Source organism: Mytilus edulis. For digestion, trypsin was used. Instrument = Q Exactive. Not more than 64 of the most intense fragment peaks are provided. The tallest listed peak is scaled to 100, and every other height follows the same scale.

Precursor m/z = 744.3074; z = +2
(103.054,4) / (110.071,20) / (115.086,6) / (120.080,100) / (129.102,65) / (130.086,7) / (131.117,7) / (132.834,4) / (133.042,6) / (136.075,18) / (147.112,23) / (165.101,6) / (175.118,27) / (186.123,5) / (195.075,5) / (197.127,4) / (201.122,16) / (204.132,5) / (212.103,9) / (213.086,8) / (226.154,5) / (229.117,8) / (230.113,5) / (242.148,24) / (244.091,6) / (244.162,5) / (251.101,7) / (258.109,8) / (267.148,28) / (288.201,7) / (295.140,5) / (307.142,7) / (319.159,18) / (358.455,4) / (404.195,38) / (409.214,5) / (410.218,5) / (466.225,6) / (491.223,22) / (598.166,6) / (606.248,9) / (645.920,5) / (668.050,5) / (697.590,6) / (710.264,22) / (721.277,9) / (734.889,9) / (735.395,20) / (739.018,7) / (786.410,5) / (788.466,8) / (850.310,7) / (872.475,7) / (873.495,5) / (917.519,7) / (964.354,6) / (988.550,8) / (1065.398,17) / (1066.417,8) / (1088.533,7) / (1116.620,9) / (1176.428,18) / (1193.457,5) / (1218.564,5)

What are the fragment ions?
y1 +K (147.112), y2 +C(+57.02) (307.142), y3 +P (404.195), y4 +S (491.223), y5 +D (606.248), y6 +D (721.277), y7 +E (850.310), y8 +N (964.354), y9 +T (1065.398), y10 +Q (1193.457), b2 +FF (295.140), y1-H2O (129.102), y1-NH3 (130.086), y10-NH3 (1176.428), b9-H2O (1066.417), a2 (267.148), F immonium (120.080), C(cam) immonium (133.042)

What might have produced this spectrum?
FFQTNEDDSPC(+57.02)K
Reliability: 0.99

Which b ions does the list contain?
b2.

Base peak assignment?
You are looking at F immonium at m/z 120.080, which corresponds to the immonium ion of phenylalanine.